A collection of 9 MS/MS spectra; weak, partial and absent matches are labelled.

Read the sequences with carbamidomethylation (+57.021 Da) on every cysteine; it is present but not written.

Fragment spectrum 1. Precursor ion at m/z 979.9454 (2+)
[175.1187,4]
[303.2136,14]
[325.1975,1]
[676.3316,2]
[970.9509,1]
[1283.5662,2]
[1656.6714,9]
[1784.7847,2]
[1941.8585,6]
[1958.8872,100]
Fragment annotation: y1 +R (175.1187), y2 +K (303.2136), y5 +EED (676.3316), b3 +APR (325.1975), b11 (1283.5662), b14 +EED (1656.6714), b15 +K (1784.7847), p-18^2 (970.9509), p (1958.8872)
Possible sequences:
#1 APRPQSEESWDEEDKR, probability 90%
Species: Homo sapiens

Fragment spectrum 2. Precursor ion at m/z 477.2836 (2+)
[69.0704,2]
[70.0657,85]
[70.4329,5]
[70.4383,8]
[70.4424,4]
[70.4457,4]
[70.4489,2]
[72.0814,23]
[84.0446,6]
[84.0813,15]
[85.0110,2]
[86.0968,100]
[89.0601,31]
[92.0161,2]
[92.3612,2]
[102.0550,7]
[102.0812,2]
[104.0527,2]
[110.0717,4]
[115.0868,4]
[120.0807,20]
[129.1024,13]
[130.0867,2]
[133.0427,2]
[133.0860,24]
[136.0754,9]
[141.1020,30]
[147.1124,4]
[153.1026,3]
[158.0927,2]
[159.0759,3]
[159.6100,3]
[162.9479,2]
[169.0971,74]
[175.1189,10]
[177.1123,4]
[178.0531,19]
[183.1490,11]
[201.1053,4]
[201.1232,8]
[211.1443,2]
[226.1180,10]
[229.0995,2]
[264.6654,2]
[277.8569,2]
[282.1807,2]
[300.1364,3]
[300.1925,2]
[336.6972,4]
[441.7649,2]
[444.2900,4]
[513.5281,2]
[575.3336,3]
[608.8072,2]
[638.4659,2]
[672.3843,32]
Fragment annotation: y1 +R (175.1189), y4 +AVV (444.2900), y5 +M (575.3336), y6 +P (672.3843), y6^2 (336.6972), y8^2 +PI (441.7649), b2 +AP (169.0971), b3 +I (282.1807), y1-17 (158.0927), a2 (141.1020), internal PI-28 (183.1490), internal PM-28 (201.1053), internal PI (211.1443), internal PM (229.0995), internal PMA (300.1364), immonium P (70.0657), immonium V (72.0814), immonium L/I (86.0968), immonium M (104.0527)
Possible sequences:
#1 APIPMAVVR, probability 99%
Species: Homo sapiens

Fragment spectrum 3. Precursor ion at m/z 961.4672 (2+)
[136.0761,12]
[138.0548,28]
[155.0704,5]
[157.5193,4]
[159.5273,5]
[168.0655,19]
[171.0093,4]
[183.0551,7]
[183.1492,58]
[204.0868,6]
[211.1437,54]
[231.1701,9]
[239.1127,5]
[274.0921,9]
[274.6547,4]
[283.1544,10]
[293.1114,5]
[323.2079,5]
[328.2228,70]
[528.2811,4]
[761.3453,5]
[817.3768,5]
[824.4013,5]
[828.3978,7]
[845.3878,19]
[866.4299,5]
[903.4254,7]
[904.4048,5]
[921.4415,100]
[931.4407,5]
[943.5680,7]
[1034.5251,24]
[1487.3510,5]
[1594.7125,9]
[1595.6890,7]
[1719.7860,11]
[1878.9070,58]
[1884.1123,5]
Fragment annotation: y2 +LV (231.1701), y3 +P (328.2228), b7 (761.3453), b9 +AA (903.4254), b15 (1594.7125), y16-17 (1719.7860), immonium Y (136.0761)
Possible sequences:
#1 GKNMCGLAACASYPIPLV, probability 60%

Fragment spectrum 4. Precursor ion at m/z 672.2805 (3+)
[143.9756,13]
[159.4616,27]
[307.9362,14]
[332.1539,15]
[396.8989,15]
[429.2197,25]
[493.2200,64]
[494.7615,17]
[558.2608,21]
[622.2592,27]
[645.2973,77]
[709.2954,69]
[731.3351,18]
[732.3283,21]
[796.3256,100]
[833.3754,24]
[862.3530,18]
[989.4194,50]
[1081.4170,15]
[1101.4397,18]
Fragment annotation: y4 (493.2200), y5 +E (622.2592), y6 +S (709.2954), y7 +S (796.3256), b7 (731.3351), b9 +EE (989.4194), y4-64 (429.2197), y5-64 (558.2608), y6-64 (645.2973), y7-64 (732.3283), y8-64 (833.3754), b10-17 (1101.4397)
Possible sequences:
#1 KAENSSNEEETSSEGNM[+15.9949]R, probability 90%
Species: Homo sapiens

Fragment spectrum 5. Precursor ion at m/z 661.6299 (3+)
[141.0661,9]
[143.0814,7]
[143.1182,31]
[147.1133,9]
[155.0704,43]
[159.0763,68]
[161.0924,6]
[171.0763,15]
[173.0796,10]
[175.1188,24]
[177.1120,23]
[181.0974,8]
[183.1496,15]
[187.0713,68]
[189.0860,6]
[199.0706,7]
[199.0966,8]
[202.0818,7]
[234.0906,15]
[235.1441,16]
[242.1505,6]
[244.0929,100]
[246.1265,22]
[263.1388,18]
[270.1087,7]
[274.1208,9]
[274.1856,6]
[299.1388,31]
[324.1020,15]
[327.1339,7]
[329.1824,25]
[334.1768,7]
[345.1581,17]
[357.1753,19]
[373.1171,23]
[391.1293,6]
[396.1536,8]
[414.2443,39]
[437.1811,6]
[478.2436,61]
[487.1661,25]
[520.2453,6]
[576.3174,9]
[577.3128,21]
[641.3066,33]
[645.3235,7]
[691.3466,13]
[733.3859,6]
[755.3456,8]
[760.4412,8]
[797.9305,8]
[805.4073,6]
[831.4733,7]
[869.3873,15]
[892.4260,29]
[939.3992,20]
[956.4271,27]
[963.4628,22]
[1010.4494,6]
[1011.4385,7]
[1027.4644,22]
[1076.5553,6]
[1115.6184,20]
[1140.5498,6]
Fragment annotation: y1 +R (175.1188), y2 +V (274.1856), y4 +GM[+15.9949] (478.2436), y5 +Y (641.3066), y6 +N (755.3456), y7 +N (869.3873), y10 +LAS (1140.5498), b2 +DA (187.0713), b3 +G (244.0929), b4 +I (357.1753), b5 +Y (520.2453), b8 +YCL (956.4271), b9 +A (1027.4644), y4-64 (414.2443), y5-64 (577.3128), y6-64 (691.3466), y8-64 (892.4260), y8-17 (939.3992), y9-64 (963.4628), y9-17 (1010.4494), a2 (159.0763), a4 (329.1824), internal SN (202.0818), internal AGI (242.1505), internal CL-28 (246.1265), internal CL (274.1208), internal YY-28 (299.1388), internal YC (324.1020), internal YY (327.1339), internal GIY (334.1768), internal CLA (345.1581), internal YYC (487.1661)
Possible sequences:
#1 DAGIYYCLASNNYGM[+15.9949]VR, probability 99%
Species: Homo sapiens

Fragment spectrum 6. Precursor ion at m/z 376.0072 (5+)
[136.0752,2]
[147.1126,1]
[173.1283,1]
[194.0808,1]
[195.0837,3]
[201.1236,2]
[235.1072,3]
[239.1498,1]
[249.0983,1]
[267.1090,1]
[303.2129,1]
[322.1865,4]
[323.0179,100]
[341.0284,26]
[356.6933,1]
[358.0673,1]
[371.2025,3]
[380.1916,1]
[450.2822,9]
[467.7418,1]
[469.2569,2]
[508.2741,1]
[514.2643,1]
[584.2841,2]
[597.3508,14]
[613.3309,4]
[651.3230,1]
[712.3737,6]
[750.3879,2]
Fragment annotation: y1 +K (147.1126), y2 +R (303.2129), y3 +F (450.2822), y4 +F (597.3508), y5 +D (712.3737), y5^2 (356.6933), b3 +VRD (371.2025), b5 +IE (613.3309), b6 +H (750.3879), b2-17 (239.1498), internal IEH (380.1916), internal RDIE (514.2643)
Possible sequences:
#1 VRDIEHLTSLDFFRK, probability 99%
Species: Homo sapiens

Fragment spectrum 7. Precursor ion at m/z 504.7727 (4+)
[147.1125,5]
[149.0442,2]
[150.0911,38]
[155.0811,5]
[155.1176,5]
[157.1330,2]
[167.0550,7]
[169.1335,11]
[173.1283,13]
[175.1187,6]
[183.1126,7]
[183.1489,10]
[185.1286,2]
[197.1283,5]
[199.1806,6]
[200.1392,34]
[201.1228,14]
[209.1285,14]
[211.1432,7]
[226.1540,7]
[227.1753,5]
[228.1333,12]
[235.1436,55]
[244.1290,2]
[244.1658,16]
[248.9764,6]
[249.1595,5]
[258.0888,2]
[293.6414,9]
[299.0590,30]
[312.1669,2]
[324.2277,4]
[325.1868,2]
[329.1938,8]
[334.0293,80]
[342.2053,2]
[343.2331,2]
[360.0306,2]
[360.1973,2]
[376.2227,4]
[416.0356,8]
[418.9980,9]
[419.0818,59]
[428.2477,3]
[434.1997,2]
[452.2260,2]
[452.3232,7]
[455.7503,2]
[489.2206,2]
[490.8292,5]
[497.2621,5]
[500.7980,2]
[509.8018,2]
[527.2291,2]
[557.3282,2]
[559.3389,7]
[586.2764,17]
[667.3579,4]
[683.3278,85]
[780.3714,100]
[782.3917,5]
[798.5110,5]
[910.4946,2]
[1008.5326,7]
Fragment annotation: y1 +R (175.1187), y3 +PG (329.1938), y4 +C (489.2206), y5 +P (586.2764), y5^2 (293.6414), y6 +P (683.3278), y7 +V (782.3917), b2 +TV (201.1228), b4 +VQ (428.2477), b10 (910.4946), y3-17 (312.1669), b2-18 (183.1126), a2 (173.1283), p^2 (1008.5326), internal VGA (228.1333), internal SVG (244.1290), internal VQP (325.1868)
Possible sequences:
#1 TVVQPSVGAAAGPVVPPCPGR, probability 90%
Species: Homo sapiens

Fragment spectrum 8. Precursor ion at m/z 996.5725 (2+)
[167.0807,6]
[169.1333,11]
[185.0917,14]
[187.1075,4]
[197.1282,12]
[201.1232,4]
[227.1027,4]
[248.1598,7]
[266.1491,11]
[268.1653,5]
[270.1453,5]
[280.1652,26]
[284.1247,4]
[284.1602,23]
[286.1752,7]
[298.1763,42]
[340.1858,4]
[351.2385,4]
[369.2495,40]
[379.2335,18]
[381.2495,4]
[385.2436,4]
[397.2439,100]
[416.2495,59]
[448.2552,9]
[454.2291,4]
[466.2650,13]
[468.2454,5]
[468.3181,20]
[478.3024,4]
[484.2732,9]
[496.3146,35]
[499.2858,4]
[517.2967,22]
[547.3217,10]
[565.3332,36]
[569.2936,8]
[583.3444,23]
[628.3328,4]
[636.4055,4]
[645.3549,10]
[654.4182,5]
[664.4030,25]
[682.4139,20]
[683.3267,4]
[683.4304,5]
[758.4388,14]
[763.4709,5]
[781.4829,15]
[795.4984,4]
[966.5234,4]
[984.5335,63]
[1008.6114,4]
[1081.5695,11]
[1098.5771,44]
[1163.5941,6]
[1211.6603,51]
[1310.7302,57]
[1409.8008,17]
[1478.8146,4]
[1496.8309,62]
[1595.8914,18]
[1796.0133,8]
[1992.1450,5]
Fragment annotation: y2 +TK (248.1598), y4 +PA (416.2495), y5 +T (517.2967), y6 +Q (645.3549), y7 +L (758.4388), y9 +PE (984.5335), y10 +N (1098.5771), y11 +I (1211.6603), y12 +V (1310.7302), y13 +V (1409.8008), y14 +S (1496.8309), y15 +V (1595.8914), y17 +SL (1796.0133), b2 +VP (197.1282), b3 +S (284.1602), b4 +L (397.2439), b5 +V (496.3146), b6 +S (583.3444), b7 +V (682.4139), b8 +V (781.4829), b10 +IN (1008.6114), y5-18 (499.2858), y6-17 (628.3328), y9-18 (966.5234), y14-18 (1478.8146), b3-18 (266.1491), b4-18 (379.2335), b5-18 (478.3024), b6-18 (565.3332), b7-18 (664.4030), b8-18 (763.4709), a2 (169.1333), a4 (369.2495), a5 (468.3181), a7 (654.4182), p (1992.1450), internal PS-18 (167.0807), internal PS (185.0917), internal VS (187.1075), internal SL (201.1232), internal PE (227.1027), internal VSV-18 (268.1653), internal TPA (270.1453), internal PSL-18 (280.1652), internal VSV (286.1752), internal PSL (298.1763), internal PEL (340.1858), internal VSVV (385.2436), internal INPE (454.2291), internal PELQ (468.2454), internal PSLVS (484.2732), internal PELQT (569.2936)
Possible sequences:
#1 VPSLVSVVINPELQTPATK, probability 99%
Species: Homo sapiens

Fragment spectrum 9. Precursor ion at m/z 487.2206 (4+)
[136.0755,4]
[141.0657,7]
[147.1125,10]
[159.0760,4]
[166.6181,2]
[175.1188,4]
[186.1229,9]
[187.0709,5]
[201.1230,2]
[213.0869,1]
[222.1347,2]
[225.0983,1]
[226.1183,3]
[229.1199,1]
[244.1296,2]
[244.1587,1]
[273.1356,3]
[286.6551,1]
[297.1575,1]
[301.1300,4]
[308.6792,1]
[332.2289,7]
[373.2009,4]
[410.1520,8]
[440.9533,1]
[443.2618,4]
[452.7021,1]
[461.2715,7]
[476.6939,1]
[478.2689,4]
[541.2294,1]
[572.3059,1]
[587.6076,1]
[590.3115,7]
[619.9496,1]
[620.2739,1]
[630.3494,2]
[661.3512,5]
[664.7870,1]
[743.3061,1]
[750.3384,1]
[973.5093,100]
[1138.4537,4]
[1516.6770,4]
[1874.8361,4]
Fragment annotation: y1 +K (147.1125), y18 (1874.8361), b2 +AS (159.0760), b8 (750.3384), y2-17 (244.1296), b2-18 (141.0657)
Possible sequences:
#1 ASASSFAQGISMEAMSENK, probability 60%

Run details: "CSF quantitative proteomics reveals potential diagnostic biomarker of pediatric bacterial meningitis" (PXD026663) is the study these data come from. This sample is of Homo sapiens origin. Proteolysis: trypsin. Note that the instrument was Q Exactive. Processing: isotope clusters collapsed and converted to charge 1; other peaks left as measured.